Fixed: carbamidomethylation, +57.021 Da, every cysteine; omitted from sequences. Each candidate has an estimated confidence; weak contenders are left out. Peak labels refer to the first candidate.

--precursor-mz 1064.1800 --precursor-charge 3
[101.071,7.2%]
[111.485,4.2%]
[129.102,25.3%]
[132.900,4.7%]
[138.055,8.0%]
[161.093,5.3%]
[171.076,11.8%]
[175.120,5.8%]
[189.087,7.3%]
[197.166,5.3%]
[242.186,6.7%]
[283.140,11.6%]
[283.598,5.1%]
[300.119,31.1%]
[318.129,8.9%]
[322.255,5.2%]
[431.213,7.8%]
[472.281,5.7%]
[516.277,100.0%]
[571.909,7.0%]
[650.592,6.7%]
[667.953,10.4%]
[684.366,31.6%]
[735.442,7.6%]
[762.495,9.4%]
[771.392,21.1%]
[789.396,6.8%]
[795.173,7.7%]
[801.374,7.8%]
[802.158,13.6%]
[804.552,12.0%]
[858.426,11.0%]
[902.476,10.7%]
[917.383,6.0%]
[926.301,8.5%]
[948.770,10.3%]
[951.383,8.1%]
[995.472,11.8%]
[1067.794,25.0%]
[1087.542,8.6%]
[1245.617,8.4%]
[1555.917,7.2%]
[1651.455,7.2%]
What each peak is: y5 = 516.277 | y7 +PA = 684.366 | y8 +S = 771.392 | y9 +S = 858.426 | y11 +TQ = 1087.542 | y13 +SA = 1245.617 | b2 +ST = 189.087 | b3 +E = 318.129 | b4 +L = 431.213 | b7 +KTE = 789.396 | b8 +I = 902.476 | y1-H2O = 129.102 | b2-H2O = 171.076 | b3-H2O = 300.119 | a2 = 161.093 | internal-LK = 242.186 | internal-PGQ = 283.140 | immonium Q = 101.071
Match: STELKTEIKEEEDQPSTSATQSSPAPGQSK 0.90
PTMs: none | Chemical formula: C131H216N36O56 | Calculated mass: 3189.5161 Da | Cleavages seen: 11 of 29 | Taxon: Homo sapiens | Residues the ladder does not order: S1-T2, K5-E7, K9-T17, S18-A19, T20-Q21, P24-A25, P26-K30

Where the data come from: The sample derives from Homo sapiens. Nuclear protein extracts of untreated PBMCs, split into four fractions, digested and analysed by LC-MS/MS on a Q Exactive high-resolution mass spectrometer. Sample conditions: material: peripheral blood mononuclear cells; treatment: untreated control; extract: nuclear proteins; method: Q Exactive LC-MS/MS. The protease used was trypsin. Peptides were fragmented with HCD.